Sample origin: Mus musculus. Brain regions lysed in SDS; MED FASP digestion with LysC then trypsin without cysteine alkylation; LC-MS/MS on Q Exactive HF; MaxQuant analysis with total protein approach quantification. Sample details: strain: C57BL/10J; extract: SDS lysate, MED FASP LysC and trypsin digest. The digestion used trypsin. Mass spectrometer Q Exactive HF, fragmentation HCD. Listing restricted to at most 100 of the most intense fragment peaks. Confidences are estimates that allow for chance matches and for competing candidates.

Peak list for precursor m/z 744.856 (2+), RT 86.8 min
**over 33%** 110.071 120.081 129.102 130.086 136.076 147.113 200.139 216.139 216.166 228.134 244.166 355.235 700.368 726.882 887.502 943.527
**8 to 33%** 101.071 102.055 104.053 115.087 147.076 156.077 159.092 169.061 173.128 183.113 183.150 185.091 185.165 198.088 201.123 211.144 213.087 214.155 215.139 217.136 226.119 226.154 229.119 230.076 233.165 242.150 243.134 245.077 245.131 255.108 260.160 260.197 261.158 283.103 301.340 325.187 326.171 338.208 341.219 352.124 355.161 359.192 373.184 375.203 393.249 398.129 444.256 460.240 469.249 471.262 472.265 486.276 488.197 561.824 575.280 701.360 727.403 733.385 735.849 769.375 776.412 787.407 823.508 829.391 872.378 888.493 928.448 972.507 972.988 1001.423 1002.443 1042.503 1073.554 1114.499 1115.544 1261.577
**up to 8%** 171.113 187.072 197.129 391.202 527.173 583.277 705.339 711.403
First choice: NIFIECTGTDFTK (high)
Mods: none; Calculated mass: 1487.6966 Da; Bond coverage: 6 of 12; Organism: Mus musculus; Observed mass: 1487.697 Da; Order taken from the database: N1-I2, T7-T12
Peaks accounted for:
102.055: immonium E
120.081: immonium F
129.102: y1-H2O
130.086: y1-NH3
147.113: y1
200.139: a2
228.134: b2
375.203: b3
471.262: b4-NH3
735.849: p-H2O 2+
769.375: y7
872.378: y8
1001.423: y9
1114.499: y10
1261.577: y11